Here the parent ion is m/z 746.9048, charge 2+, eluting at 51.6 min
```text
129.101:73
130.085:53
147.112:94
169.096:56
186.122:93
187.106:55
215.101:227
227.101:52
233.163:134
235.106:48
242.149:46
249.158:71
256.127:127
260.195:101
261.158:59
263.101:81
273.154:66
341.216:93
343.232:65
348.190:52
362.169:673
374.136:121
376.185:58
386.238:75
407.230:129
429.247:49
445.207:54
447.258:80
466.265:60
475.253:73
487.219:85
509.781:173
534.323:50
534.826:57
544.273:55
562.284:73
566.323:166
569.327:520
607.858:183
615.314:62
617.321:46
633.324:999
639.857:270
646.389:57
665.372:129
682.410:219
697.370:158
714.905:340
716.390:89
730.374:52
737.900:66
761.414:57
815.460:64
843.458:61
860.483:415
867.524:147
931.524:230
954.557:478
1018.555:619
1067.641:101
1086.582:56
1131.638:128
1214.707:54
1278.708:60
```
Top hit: VDFLSK[Carbamidomethyl]LPEM[Oxidation]LK
Assignment confidence: moderate
Fragment annotation: 633.324 y5, 362.169 b3, 1018.555 y8, 569.327 y5-64, 954.557 y8-64, 860.483 b7, 714.905 precursor-64^2+, 639.857 y10^2+, 931.524 y7, 215.101 b2, 682.410 y6-64, 607.858 y10-64^2+, 509.781 y8^2+, 566.323 y9^2+, 697.370 y11^2+, 867.524 y7-64, 233.163 int. FL-28, 665.372 y11-64^2+, 407.230 y3, 1131.638 y9, 374.136 int. PEM[Oxidation], 260.195 y2, 1067.641 y9-64, 147.112 y1, 487.219 int. LPEM[Oxidation], 263.101 int. DF, 447.258 a4, 386.238 int. LSK[Carbamidomethyl], 129.101 y1-18, 475.253 b4, 562.284 b5, 737.900 precursor-18^2+, 273.154 int. SK[Carbamidomethyl], 343.232 y3-64, 615.314 y5-18, 843.458 b7-17, 466.265 y7^2+, 1278.708 y10, 261.158 int. FL, 376.185 int. DFL, 534.826 y9-64^2+ isotope, 1086.582 b9, 544.273 b5-18, 187.106 a2, 1214.707 y10-64, 130.085 y1-17, 227.101 int. PE, 730.374 b6-17, 348.190 int. FLS, 534.323 y9-64^2+, 235.106 int. DF-28

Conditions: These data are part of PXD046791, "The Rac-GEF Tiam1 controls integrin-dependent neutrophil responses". The sample derives from Mus musculus. Conditions of this sample: material: neutrophils; treatment: fMLP; bait GST-Rac1-G15A; extract: GST-Rac1-G15A pull-down, high-pH reversed-phase fractions. Protein cleavage by trypsin. Acquisition: HCD on Orbitrap Fusion Lumos.